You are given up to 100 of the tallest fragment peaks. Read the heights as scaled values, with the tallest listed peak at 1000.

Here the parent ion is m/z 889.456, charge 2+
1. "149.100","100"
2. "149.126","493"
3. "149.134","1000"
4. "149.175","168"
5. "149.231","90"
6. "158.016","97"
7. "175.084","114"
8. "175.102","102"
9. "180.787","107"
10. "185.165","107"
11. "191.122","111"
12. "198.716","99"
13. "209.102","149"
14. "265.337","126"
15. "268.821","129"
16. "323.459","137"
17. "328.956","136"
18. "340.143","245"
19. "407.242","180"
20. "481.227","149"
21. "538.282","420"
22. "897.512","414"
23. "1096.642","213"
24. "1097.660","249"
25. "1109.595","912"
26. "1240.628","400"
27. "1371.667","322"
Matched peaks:
897.512: y8
1109.595: y10
1240.628: y11
1371.667: y12
407.242: b4
538.282: b5
340.143: int AHM
Proposed peptide: VVAHMMPDLPNVGLER [probable]
PTMs: none
Formula: C77H128N22O22S2
Monoisotopic mass: 1776.9015 Da
Cleavages seen: 4 of 15
From protein: Elongator complex protein 3 (ELP3, Q9H9T3)
Location: 281-296

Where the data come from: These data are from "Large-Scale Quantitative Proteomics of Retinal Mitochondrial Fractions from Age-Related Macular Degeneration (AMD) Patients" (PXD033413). organism=Homo sapiens. Sample details: material: retinal pigment epithelium, organelle-enriched fraction; clinical group: early AMD (Minnesota Grading System stage 2). Proteins were digested with trypsin. Spectra from Orbitrap Fusion Lumos.